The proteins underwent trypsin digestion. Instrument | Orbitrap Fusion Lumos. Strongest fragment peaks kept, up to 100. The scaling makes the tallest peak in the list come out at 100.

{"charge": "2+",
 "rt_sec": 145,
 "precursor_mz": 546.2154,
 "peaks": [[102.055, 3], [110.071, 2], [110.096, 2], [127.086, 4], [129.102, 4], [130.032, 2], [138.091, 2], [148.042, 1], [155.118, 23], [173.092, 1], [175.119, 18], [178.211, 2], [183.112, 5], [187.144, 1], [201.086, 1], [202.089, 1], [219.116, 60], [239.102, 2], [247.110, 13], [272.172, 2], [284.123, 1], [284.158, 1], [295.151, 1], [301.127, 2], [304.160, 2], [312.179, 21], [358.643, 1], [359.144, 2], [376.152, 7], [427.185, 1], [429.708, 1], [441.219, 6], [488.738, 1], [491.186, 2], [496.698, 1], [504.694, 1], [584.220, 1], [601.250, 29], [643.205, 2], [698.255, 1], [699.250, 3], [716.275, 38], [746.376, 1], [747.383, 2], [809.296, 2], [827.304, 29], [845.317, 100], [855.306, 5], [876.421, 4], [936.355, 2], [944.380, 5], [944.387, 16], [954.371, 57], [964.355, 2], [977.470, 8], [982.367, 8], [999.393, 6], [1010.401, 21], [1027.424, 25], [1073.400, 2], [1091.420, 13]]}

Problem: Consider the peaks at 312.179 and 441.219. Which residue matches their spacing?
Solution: The observed gap, 129.040, agrees with the residue mass of glutamate (E), 129.043.

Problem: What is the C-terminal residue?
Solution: Residue: arginine (R).

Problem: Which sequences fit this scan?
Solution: M(+15.99)VEDC(+57.02)EHR, probability 99%

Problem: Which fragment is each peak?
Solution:
102.055: immonium E
110.071: immonium H
175.119: y1
183.112: b2-CH4SO
219.116: a2
247.110: b2
295.151: y2-NH3
301.127: y4 2+
312.179: y2
358.643: y5 2+
376.152: b3
441.219: y3
584.220: y4-NH3
601.250: y4
699.250: y5-NH3
716.275: y5
827.304: y6-H2O
845.317: y6
944.387: y7
1091.420: parent

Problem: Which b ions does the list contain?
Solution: b2 and b3.

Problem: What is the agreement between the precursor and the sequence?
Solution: Referenced to the computed m/z of 546.2159, the error is -0.9 ppm.

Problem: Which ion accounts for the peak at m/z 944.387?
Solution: m/z 944.387 is due to y7, that is, the last 7 residues (VEDCEHR), charge 1+.